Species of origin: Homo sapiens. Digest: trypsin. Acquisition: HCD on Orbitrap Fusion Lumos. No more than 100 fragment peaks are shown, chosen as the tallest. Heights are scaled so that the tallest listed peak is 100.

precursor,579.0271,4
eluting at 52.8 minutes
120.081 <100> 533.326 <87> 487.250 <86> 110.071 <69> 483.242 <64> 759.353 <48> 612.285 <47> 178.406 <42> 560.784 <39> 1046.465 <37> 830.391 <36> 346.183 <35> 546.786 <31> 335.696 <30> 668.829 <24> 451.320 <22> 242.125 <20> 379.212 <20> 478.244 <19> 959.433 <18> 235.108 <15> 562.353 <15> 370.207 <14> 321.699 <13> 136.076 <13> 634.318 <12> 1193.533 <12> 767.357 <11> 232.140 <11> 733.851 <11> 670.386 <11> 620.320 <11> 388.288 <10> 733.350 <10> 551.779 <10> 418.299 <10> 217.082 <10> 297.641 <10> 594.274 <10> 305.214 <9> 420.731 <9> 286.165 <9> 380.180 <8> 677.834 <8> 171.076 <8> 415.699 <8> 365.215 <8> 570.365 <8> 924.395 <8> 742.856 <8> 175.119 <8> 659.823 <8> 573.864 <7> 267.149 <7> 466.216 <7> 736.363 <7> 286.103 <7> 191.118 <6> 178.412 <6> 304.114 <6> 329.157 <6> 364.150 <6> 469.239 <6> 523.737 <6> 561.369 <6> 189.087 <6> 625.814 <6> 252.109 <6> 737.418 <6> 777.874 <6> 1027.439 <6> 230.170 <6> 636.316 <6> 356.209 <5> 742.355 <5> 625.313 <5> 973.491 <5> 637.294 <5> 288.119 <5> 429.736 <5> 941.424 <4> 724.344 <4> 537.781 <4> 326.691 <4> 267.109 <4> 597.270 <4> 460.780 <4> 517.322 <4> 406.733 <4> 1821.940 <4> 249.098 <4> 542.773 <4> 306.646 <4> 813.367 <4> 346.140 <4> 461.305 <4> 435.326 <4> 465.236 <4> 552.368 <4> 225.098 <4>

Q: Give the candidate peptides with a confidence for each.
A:
* (tmtpro)-LDHSTDFFSEAFEHNGR (0.99)

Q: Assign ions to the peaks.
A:
110.071,imm H
120.081,imm F
171.076,internal ST-H2O
175.119,y1
189.087,internal ST
217.082,internal TD
225.098,internal HS
232.140,y2
235.108,internal FS
242.125,y4²⁺
249.098,internal EH-H2O
252.109,internal HN
267.109,internal EH
286.103,internal STD-H2O
288.119,internal SEA
297.641,y5-H2O²⁺
304.114,internal STD
305.214,whole tag
306.646,y5²⁺
326.691,b3-H2O²⁺
329.157,y3-NH3
335.696,b3²⁺
346.140,internal TDF-H2O
346.183,y3
364.150,internal TDF
370.207,b4-H2O²⁺
379.212,b4²⁺
380.180,y6²⁺
415.699,y7²⁺
418.299,b1
420.731,b5-H2O²⁺
429.736,b5²⁺
466.216,y4-NH3
478.244,b6-H2O²⁺
483.242,y4
487.250,b6²⁺
523.737,y9²⁺
533.326,b2
551.779,b7-H2O²⁺
560.784,b7²⁺
594.274,y5-H2O
597.270,y10²⁺
612.285,y5
625.313,b8-H2O²⁺
625.814,b8-H2O²⁺ 13C
634.318,b8²⁺
668.829,b9-H2O²⁺
670.386,b3
677.834,b9²⁺
733.350,b10-H2O²⁺
733.851,b10-H2O²⁺ 13C
742.355,b10²⁺
742.856,b10²⁺ 13C
759.353,y6
777.874,b11²⁺
813.367,y7-NH3
830.391,y7
941.424,y8-H2O
959.433,y8
973.491,b6
1046.465,y9
1193.533,y10

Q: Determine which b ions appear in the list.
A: b1, b2, b3, b4, b5, b6, b7, b8, b9, b10 and b11.

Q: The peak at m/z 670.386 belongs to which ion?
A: What appears at m/z 670.386 is b3, namely the first 3 residues (LDH), charge 1+.